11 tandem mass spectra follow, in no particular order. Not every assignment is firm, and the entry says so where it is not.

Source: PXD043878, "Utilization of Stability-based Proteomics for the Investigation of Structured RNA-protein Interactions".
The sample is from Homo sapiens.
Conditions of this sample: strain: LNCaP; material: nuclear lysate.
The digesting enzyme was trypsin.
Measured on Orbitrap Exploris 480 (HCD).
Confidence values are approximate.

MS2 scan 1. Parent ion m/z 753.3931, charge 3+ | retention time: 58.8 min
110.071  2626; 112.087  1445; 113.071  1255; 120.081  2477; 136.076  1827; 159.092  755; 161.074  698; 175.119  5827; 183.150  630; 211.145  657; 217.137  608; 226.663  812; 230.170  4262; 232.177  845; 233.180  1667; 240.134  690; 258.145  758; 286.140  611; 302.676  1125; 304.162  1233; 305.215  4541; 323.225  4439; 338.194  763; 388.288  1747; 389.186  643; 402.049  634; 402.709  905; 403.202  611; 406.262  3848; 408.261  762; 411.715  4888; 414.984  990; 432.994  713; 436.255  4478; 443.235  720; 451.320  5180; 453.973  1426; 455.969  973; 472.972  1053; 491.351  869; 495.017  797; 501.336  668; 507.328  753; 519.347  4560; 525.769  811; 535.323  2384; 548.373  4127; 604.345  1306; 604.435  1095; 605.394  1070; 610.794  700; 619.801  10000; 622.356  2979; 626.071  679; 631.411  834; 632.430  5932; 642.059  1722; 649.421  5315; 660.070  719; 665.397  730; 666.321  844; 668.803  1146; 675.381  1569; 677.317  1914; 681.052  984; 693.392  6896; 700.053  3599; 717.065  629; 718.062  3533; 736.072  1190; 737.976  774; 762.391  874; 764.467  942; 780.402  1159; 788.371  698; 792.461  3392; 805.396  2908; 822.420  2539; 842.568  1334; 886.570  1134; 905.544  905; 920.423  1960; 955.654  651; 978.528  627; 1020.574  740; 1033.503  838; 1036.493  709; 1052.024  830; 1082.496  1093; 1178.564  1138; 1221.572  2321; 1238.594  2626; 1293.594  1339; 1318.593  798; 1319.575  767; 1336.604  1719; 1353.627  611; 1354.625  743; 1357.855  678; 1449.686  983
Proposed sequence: [+304.2071]-MVSAVLN[+0.9840]GMLDQSFRER
Confidence: 90%
Mods: a TMTpro tag on the N-terminus and deamidation on N7 | Elemental formula: C90[13C]7H161N25[15N]2O30S2 | Precursor error: +2.4 ppm | Bonds covered: 11 of 16 | From protein: DNA-dependent protein kinase catalytic subunit (PRKDC, P78527) | Organism: Homo sapiens | Order taken from the database: G8-M9, L10-D11, Q12-R15
Peak annotations:
112.087 → immonium R-NH3
120.081 → immonium F
175.119 → y1
240.134 → VSA-H2O internal
258.145 → VSA internal
286.140 → LN[+0.9840]G internal
304.162 → y2
305.215 → tag ion
402.709 → y6-H2O++
403.202 → y6-NH3++
408.261 → a1
411.715 → y6++
436.255 → b1
443.235 → y3-NH3
507.328 → a2
525.769 → y8++
535.323 → b2
604.345 → b3-H2O
610.794 → y10-H2O++
619.801 → y10++
622.356 → b3
665.397 → a4
668.803 → y11-NH3++
675.381 → b4-H2O
677.317 → y11++
693.392 → b4
764.467 → a5
792.461 → b5
805.396 → y6-NH3
822.420 → y6
905.544 → b6
920.423 → y7-NH3
1020.574 → b7
1033.503 → y8-NH3
1221.572 → y10-NH3
1238.594 → y10
1336.604 → y11-NH3
1353.627 → y11
1354.625 → y11 isotope
1449.686 → y12-NH3

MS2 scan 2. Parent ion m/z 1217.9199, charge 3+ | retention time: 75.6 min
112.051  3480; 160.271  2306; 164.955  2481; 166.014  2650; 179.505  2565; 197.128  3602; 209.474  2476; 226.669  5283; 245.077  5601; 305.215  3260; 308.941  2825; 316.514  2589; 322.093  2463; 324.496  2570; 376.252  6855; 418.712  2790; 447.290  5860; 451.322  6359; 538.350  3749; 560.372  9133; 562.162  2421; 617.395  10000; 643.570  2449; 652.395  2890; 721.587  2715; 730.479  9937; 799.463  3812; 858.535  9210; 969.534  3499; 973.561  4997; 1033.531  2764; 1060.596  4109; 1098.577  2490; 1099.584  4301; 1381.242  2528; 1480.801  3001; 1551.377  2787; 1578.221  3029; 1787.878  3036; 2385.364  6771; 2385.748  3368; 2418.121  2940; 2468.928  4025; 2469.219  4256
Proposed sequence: [+304.2071]-AALGLQDSDDEDAAVDIDEQIESM[+15.9949]FNSK[+304.2071] isolated at M+1
Confidence: 85%
Also possible: anything else, 15%
Mods: a TMTpro tag on the N-terminus, oxidation on M24 and a TMTpro tag on K28 | Elemental formula: C141[13C]14H246N34[15N]4O60S | Bonds covered: 13 of 27 | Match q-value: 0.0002 | From protein: Probable ATP-dependent RNA helicase DDX46 (DDX46, Q7L014) | Organism: Homo sapiens | Order taken from the database: D9-E22, S23-M24
Peak annotations:
245.077 → DE internal
305.215 → tag ion
376.252 → b1
447.290 → b2
451.322 → y1
538.350 → y2
560.372 → b3
617.395 → b4
652.395 → y3
730.479 → b5
799.463 → y4
858.535 → b6
969.534 → y6-CH4SO
973.561 → b7
1033.531 → y6
1060.596 → b8
1098.577 → y7-CH4SO
1099.584 → y7-CH4SO isotope

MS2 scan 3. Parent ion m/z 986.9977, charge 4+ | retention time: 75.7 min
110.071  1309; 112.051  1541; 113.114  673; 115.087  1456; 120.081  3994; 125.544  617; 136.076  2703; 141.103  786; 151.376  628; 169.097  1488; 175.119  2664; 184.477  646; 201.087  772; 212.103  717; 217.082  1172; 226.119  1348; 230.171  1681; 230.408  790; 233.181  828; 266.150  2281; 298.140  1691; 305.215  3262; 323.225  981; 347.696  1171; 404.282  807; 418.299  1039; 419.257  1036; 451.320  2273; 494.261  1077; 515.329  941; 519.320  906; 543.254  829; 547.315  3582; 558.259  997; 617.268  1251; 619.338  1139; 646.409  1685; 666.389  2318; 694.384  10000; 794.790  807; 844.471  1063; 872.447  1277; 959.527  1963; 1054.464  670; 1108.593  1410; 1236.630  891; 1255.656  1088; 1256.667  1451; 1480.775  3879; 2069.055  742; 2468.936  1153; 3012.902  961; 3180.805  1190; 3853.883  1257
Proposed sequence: [+304.2071]-NQFPPAYGGISEVNQPAELM[+15.9949]PQFSTIEYVIQR isolated at M+1
Confidence: 50%
Also possible: [+304.2071]-NQFPPAYGGISEVN[+0.9840]QPAELM[+15.9949]PQFSTIEYVIQR, 30%; [+304.2071]-NQFPPAYGGISEVNQ[+0.9840]PAELM[+15.9949]PQFSTIEYVIQR, 5%
The extra dalton could be deamidation or an isotope peak.
From protein: Protein transport protein Sec23B (SEC23B, Q15437) | Organism: Homo sapiens
Peak annotations for the leading candidate:
120.081 → immonium F
136.076 → immonium Y
141.103 → PA-CO internal
169.097 → PA internal
175.119 → y1
201.087 → AE internal
217.082 → SE internal
226.119 → QP internal
266.150 → PPA internal
298.140 → PAE internal
305.215 → tag ion
419.257 → b1
515.329 → y4
519.320 → a2
543.254 → PPAYGG internal
547.315 → b2
558.259 → PAELM[+15.9949] internal
619.338 → y10-H2O++
666.389 → a3
694.384 → b3
959.527 → b6
1108.593 → y9
1236.630 → b9
1255.656 → y10
1256.667 → y10 isotope
1480.775 → y12

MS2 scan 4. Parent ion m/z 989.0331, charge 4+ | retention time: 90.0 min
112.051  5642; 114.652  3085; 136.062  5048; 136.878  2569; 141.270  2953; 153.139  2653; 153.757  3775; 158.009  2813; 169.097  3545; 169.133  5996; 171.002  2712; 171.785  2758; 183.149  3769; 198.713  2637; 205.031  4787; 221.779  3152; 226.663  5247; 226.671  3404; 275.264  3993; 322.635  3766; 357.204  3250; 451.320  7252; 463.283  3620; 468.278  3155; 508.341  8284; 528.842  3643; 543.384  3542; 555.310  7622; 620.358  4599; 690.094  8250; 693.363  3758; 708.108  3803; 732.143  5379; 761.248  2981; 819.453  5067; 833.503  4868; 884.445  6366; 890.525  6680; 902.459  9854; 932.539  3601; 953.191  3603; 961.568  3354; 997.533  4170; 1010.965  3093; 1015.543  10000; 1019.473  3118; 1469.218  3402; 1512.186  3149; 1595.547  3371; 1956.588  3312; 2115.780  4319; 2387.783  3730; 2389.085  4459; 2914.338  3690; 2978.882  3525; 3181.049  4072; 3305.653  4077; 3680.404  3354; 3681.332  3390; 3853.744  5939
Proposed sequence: [+304.2071]-YSPYSIPVPVPDGSSLLTTALPSMAAAAGPLDGK[+304.2071] isolated at M+1
Confidence: 90%
Mods: a TMTpro tag on the N-terminus and a TMTpro tag on K34 | Elemental formula: C167[13C]14H289N37[15N]4O54S | Bonds covered: 9 of 33 | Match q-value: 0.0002 | From protein: T-box transcription factor TBX3 (TBX3, O15119) | Organism: Homo sapiens | Order taken from the database: P3-S5, P7-A27, P30-D32
Peak annotations:
451.320 → y1
468.278 → b1
508.341 → y2
555.310 → b2
833.503 → y5
884.445 → b5-H2O
890.525 → y6
902.459 → b5
961.568 → y7
997.533 → b6-H2O
1015.543 → b6

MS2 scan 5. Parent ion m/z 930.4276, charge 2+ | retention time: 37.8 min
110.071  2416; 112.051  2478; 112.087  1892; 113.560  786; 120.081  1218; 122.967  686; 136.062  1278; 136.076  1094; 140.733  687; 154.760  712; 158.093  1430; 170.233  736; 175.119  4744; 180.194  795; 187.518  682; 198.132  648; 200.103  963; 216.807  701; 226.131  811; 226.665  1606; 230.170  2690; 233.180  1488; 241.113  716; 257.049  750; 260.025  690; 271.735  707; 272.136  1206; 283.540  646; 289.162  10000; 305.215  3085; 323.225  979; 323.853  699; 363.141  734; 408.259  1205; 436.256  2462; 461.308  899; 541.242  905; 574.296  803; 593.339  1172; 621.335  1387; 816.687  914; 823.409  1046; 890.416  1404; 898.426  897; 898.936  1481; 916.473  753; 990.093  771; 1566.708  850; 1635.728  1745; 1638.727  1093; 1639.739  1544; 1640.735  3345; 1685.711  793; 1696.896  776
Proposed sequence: [+304.2071]-MGQMAM[+15.9949]GGAMGIN[+0.9840]NR
Confidence: 90%
Also possible: [+304.2071]-MGQM[+15.9949]AMGGAMGIN[+0.9840]NR, 5%
Positional isomers that this scan does not fully resolve.
Mods: a TMTpro tag on the N-terminus, oxidation on M6 and deamidation on N13 | Elemental formula: C67[13C]7H127N21[15N]2O24S4 | Precursor error: -4.1 ppm | Bonds covered: 7 of 14 | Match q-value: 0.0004 | From protein: Non-POU domain-containing octamer-binding protein (NONO, Q15233) | Organism: Homo sapiens | Order taken from the database: G2-Q3, M4-A5, G7-M10, G11-N13
Peak annotations for the leading candidate:
112.087 → immonium R-NH3
158.093 → y1-NH3
175.119 → y1
272.136 → y2-NH3
289.162 → y2
305.215 → tag ion
408.259 → a1
436.256 → b1
574.296 → y5
593.339 → a3
621.335 → b3
823.409 → b5
890.416 → y9
898.426 → parent-CH4SO++
898.936 → parent-CH4SO++ isotope

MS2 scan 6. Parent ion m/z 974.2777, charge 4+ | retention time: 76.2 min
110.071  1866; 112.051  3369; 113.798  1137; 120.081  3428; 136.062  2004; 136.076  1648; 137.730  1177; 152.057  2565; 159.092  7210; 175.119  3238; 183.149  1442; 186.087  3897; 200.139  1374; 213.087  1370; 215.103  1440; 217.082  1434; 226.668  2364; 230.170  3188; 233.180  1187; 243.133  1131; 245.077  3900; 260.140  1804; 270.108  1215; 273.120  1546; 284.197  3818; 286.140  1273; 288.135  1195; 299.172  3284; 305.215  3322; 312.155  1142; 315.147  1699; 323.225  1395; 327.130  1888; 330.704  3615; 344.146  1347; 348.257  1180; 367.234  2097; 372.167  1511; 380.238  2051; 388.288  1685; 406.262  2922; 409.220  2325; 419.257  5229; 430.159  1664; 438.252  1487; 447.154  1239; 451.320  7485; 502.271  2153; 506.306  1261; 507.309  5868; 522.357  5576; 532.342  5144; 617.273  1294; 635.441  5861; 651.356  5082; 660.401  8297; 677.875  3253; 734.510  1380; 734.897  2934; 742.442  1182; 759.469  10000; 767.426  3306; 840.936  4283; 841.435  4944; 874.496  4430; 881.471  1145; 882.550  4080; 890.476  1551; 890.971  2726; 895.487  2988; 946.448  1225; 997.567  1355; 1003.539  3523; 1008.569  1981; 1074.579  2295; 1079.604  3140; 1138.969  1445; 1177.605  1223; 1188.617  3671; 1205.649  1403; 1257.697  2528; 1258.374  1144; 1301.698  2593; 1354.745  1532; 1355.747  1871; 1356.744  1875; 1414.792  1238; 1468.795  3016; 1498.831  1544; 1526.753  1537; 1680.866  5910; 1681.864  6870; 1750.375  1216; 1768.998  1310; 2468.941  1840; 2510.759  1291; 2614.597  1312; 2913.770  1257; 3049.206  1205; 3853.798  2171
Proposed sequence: [+304.2071]-NIQVDEANLLTWQGLIVPDNPPYDK[+304.2071]GAFR isolated at M+2
Confidence: 95%
Mods: a TMTpro tag on the N-terminus and a TMTpro tag on K25 | Elemental formula: C165[13C]14H277N41[15N]4O51 | Bonds covered: 18 of 28 | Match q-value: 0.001 | From protein: Ubiquitin-conjugating enzyme E2 L3 (UBE2L3, P68036) | Organism: Homo sapiens | Order taken from the database: T11-I16, P18-D19, P22-Y23, K25-F28
Peak annotations:
120.081 → immonium F
136.076 → immonium Y
159.092 → immonium W
175.119 → y1
284.197 → GLI internal
299.172 → ANL internal
305.215 → tag ion
312.155 → VPD internal
327.130 → PDN internal
344.146 → VDE internal
372.167 → WQG internal
419.257 → b1
430.159 → DEAN internal
532.342 → b2
660.401 → b3
677.875 → y9++
734.897 → y10++
742.442 → b4-NH3
759.469 → b4
840.936 → y12++
841.435 → y12++ isotope
874.496 → b5
881.471 → y13-H2O++
882.550 → y5
890.476 → y13++
890.971 → y13++ isotope
997.567 → y6
1003.539 → b6
1074.579 → b7
1188.617 → b8
1257.697 → y8
1301.698 → b9
1354.745 → y9
1355.747 → y9 isotope
1356.744 → y9 2nd isotope
1414.792 → b10
1468.795 → y10
1680.866 → y12
1681.864 → y12 isotope

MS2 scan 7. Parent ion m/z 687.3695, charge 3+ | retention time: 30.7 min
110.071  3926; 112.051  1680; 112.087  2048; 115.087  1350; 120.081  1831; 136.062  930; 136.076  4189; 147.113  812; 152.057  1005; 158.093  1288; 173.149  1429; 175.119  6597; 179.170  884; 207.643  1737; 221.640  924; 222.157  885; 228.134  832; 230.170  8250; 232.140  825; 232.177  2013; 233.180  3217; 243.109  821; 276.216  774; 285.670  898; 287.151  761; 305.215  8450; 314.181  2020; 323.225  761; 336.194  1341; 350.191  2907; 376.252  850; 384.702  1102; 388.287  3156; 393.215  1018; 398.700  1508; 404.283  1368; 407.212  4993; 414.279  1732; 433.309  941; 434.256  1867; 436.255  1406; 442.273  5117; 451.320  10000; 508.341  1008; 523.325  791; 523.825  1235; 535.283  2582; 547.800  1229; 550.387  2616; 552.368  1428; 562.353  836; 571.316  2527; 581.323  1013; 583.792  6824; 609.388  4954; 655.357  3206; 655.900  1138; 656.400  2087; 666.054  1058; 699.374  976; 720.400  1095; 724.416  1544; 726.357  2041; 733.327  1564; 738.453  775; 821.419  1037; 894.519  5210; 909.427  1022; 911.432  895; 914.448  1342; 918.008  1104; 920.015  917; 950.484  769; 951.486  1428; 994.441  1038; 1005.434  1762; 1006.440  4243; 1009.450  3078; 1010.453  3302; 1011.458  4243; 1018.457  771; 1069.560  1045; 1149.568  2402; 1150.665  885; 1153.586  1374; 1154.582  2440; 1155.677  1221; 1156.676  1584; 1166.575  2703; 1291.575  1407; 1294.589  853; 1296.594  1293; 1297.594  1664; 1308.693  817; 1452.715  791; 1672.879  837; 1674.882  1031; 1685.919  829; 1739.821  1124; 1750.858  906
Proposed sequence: [+304.2071]-EFRGQEN[+0.9840]GLDGTK[+304.2071]
Confidence: 98%
Mods: a TMTpro tag on the N-terminus, deamidation on N7 and a TMTpro tag on K13 | Elemental formula: C76[13C]14H144N20[15N]4O30 | Precursor error: +1.7 ppm | Bonds covered: 7 of 12 | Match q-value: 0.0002 | From protein: Ubiquitin-associated protein 2-like (UBAP2L, Q14157) | Organism: Homo sapiens | Order taken from the database: R3-N7, G8-L9
Peak annotations:
112.087 → immonium R-NH3
120.081 → immonium F
305.215 → tag ion
433.309 → y1-H2O
434.256 → b1
451.320 → y1
552.368 → y2
581.323 → b2
583.792 → b7++
609.388 → y3
720.400 → b3-NH3
724.416 → y4
726.357 → b10++
894.519 → y6
1166.575 → b7

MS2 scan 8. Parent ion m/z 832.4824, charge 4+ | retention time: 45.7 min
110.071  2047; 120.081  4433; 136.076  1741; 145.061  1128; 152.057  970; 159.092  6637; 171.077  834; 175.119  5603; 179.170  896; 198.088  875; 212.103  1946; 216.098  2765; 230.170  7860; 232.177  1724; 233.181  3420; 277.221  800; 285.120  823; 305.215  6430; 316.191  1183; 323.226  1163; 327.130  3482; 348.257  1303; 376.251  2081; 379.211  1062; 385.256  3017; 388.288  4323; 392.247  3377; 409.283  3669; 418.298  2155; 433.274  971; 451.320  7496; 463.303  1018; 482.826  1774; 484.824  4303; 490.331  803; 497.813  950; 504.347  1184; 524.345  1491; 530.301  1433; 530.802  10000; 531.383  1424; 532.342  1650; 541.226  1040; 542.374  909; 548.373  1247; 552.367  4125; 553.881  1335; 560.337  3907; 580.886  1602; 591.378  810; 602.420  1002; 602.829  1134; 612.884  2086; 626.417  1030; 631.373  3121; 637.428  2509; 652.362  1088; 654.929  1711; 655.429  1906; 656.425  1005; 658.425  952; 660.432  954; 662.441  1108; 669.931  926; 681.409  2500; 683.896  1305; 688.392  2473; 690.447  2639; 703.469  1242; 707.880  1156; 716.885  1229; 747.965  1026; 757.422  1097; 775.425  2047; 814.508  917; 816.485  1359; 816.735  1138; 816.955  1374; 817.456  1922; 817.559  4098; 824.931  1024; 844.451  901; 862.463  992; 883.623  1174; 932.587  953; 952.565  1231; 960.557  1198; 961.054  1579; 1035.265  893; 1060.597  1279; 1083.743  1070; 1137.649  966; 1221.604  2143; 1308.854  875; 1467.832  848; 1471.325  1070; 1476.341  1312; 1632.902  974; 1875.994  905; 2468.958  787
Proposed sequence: [+304.2071]-AGVK[+304.2071]M[+15.9949]ILIQDGSQNTNVDK[+304.2071]PLR isolated at M+1
Confidence: 98%
Mods: a TMTpro tag on the N-terminus, a TMTpro tag on K4, oxidation on M5 and a TMTpro tag on K19 | Elemental formula: C126[13C]21H252N34[15N]6O43S | Bonds covered: 11 of 21 | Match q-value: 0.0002 | From protein: Far upstream element-binding protein 2 (KHSRP, Q92945) | Organism: Homo sapiens | Order taken from the database: M5-I6, Q9-D10, G11-V17, P20-L21
Peak annotations:
175.119 → y1
305.215 → tag ion
348.257 → a1
376.251 → b1
385.256 → y3
409.283 → y4++
433.274 → b2
482.826 → b4++
504.347 → a3
532.342 → b3
612.884 → b6++
816.955 → y12++
817.456 → y12++ isotope
817.559 → y4
932.587 → y5
1471.325 → b19++
1632.902 → y12
1875.994 → y14

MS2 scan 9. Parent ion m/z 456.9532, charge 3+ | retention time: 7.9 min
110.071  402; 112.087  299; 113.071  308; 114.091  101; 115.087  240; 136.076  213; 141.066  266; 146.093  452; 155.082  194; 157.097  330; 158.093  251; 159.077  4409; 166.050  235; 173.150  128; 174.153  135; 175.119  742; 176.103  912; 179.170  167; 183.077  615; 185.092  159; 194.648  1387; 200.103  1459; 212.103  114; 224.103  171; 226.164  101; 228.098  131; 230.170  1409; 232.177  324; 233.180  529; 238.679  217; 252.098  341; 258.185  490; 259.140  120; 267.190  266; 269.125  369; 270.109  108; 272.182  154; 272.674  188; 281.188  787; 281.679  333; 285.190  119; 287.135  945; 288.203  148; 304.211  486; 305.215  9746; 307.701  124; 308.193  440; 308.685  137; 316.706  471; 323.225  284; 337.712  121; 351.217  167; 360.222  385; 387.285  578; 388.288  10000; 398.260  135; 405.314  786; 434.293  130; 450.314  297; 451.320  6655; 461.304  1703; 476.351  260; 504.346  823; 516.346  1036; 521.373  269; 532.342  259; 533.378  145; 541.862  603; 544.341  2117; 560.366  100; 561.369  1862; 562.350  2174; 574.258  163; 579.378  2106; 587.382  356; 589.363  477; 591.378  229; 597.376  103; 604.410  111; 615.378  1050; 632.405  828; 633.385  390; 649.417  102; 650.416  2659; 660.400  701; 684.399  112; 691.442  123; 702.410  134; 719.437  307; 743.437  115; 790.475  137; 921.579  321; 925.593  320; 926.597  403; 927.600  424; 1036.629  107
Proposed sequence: SAQK[+304.2071]AQK[+304.2071]
Confidence: 98%
Mods: a TMTpro tag on K4 and a TMTpro tag on K7 | Elemental formula: C47[13C]14H107N13[15N]4O17 | Precursor error: -0.3 ppm | Bonds covered: 5 of 6 | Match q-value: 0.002 | Order taken from the database: S1-A2
Peak annotations:
141.066 → b2-H2O
159.077 → b2
226.164 → y1++
259.140 → a3
269.125 → b3-H2O
270.109 → b3-NH3
281.679 → y2-NH3++
287.135 → b3
305.215 → tag ion
351.217 → b4-H2O++
360.222 → b4++
434.293 → y1-NH3
451.320 → y1
541.862 → y4++
561.369 → y2-H2O
562.350 → y2-NH3
579.378 → y2
597.376 → y5-NH3++
632.405 → y3-H2O
633.385 → y3-NH3
650.416 → y3
691.442 → a4
702.410 → b4-NH3
719.437 → b4
790.475 → b5

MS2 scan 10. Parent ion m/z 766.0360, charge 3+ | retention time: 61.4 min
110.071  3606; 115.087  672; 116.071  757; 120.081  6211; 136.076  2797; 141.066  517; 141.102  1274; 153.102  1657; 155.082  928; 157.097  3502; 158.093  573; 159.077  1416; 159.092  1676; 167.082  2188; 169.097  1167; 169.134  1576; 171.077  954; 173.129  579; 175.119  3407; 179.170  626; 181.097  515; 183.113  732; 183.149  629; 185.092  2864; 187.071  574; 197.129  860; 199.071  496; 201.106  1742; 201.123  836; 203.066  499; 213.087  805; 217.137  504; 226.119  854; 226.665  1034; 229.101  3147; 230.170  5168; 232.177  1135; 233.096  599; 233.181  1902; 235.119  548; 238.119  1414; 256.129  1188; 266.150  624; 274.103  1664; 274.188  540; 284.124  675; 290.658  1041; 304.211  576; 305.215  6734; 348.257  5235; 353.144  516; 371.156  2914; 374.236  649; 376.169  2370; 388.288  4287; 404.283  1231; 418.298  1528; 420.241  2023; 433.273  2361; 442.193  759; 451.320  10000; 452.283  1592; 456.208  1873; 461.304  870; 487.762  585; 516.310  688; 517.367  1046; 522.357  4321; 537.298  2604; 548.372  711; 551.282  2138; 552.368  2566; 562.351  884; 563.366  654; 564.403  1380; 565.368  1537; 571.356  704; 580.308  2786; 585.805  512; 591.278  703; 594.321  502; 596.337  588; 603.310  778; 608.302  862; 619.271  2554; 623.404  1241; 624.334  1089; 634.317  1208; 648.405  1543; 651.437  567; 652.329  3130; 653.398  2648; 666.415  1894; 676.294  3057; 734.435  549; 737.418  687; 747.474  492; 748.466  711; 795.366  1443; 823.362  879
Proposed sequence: [+304.2071]-C[+47.9847]YGFVTMSTSDEATK[+304.2071]
Confidence: 90%
Mods: a TMTpro tag on the N-terminus, trioxidation on C1 and a TMTpro tag on K15 | Elemental formula: C85[13C]14H156N18[15N]4O35S2 | Precursor error: -1.5 ppm | Bonds covered: 7 of 14 | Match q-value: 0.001 | From protein: Scaffold attachment factor B2 (SAFB2, Q14151) | Organism: Homo sapiens | Order taken from the database: V5-E12
Peak annotations:
120.081 → immonium F
136.076 → immonium Y
305.215 → tag ion
451.320 → y1
456.208 → b1
552.368 → y2
591.278 → a2
619.271 → b2
623.404 → y3
676.294 → b3
734.435 → y4-H2O
795.366 → a4
823.362 → b4

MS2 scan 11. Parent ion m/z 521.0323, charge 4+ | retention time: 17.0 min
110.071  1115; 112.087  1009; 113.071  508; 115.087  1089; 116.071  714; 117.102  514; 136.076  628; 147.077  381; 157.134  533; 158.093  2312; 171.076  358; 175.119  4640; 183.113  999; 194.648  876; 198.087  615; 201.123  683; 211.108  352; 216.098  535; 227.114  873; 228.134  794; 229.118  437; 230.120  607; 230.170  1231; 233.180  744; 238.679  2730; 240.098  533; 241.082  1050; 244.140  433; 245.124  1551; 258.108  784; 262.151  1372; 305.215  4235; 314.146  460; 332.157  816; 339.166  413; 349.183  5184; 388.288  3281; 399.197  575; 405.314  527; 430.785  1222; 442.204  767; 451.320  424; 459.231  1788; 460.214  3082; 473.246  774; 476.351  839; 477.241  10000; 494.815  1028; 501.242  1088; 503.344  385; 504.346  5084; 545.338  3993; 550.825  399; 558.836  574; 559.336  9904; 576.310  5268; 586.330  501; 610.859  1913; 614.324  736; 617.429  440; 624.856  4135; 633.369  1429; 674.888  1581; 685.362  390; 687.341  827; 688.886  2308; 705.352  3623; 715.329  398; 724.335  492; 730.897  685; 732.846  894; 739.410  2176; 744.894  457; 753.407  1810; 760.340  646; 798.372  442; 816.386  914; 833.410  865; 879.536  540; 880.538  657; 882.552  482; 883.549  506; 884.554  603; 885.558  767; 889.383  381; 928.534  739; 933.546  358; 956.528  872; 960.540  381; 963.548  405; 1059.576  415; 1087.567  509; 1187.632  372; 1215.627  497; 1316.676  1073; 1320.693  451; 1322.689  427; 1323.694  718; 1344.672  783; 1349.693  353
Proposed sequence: K[+304.2071]ALSRQEMQEVQSSR
Confidence: 80%
Also possible: [+304.2071]-KALSRQEMQEVQSSR, 15%
Positional isomers that this scan does not fully resolve.
From protein: Heterogeneous nuclear ribonucleoproteins A2/B1 (HNRNPA2B1, P22626) | Organism: Homo sapiens
Peak annotations for the leading candidate:
112.087 → immonium R-NH3
158.093 → y1-NH3
175.119 → y1
183.113 → LS-H2O internal
198.087 → QS-H2O internal
201.123 → LS internal
211.108 → EV-H2O internal
216.098 → QS internal
228.134 → VQ internal
229.118 → EV internal
230.120 → y4-H2O++
240.098 → QE-H2O internal
244.140 → y2-H2O
245.124 → y2-NH3
258.108 → QE internal
262.151 → y2
305.215 → tag ion
332.157 → y3-NH3
349.183 → y3
405.314 → a1
430.785 → b5++
459.231 → y4-H2O
460.214 → y4-NH3
476.351 → a2
477.241 → y4
494.815 → b6++
501.242 → SRQE internal
504.346 → b2
550.825 → b7-NH3++
559.336 → b7++
576.310 → y5
617.429 → b3
624.856 → b8++
687.341 → y6-H2O
688.886 → b9++
705.352 → y6
724.335 → y12-NH3++
732.846 → y12++
744.894 → b10-NH3++
753.407 → b10++
816.386 → y7-NH3
833.410 → y7